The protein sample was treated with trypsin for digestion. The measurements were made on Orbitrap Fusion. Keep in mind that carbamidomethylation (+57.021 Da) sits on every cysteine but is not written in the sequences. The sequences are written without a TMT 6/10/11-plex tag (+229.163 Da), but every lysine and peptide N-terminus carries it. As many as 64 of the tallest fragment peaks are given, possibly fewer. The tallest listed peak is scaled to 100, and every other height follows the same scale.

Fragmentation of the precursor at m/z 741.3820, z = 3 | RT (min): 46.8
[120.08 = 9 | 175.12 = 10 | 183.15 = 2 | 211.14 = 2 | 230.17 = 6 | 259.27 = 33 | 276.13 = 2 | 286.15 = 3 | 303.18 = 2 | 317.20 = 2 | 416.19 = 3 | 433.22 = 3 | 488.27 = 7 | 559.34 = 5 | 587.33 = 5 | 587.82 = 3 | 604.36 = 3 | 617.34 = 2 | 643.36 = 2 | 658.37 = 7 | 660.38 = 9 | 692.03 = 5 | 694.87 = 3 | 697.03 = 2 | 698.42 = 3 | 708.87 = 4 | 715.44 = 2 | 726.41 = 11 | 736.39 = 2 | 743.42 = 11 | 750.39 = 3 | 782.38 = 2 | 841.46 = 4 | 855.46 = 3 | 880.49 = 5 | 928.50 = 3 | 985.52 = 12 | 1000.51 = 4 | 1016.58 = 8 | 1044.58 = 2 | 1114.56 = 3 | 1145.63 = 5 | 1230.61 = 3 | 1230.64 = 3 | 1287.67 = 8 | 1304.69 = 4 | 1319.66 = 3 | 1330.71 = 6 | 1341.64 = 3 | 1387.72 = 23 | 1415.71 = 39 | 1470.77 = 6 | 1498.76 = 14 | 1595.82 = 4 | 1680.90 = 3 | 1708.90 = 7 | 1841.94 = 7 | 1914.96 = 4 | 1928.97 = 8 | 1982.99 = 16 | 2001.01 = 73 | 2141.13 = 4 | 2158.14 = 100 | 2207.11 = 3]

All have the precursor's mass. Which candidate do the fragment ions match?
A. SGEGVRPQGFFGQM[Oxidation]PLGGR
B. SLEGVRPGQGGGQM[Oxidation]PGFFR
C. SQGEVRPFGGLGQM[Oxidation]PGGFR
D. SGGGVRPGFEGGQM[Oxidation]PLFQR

Option D. The number of matched b and y ions is 3 for A, 2 for B, 2 for C and 10 for D.

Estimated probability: 99%
Fragment matches:
* 175.12 = y1
* 303.18 = y2
* 660.38 = y5
* 317.20 = b1
* 488.27 = b4
* 587.33 = b5
* 1044.58 = b9
* 1230.64 = b11
* 1287.67 = b12
* 1415.71 = b13
* 286.15 = y2-NH3
* 433.22 = y3-NH3
* 643.36 = y5-NH3
* 743.42 = y6-CH4SO
* 928.50 = y8-CH4SO
* 985.52 = y9-CH4SO
* 1114.56 = y10-CH4SO
* 1841.94 = y18-CH4SO
* 726.41 = b6-NH3
* 880.49 = b8-NH3
* 1498.76 = b14-CH4SO
* 1595.82 = b15-CH4SO
* 1708.90 = b16-CH4SO
* 559.34 = a5
* 1016.58 = a9
* 1387.72 = a13
* 120.08 = F immonium
* 230.17 = cleaved tag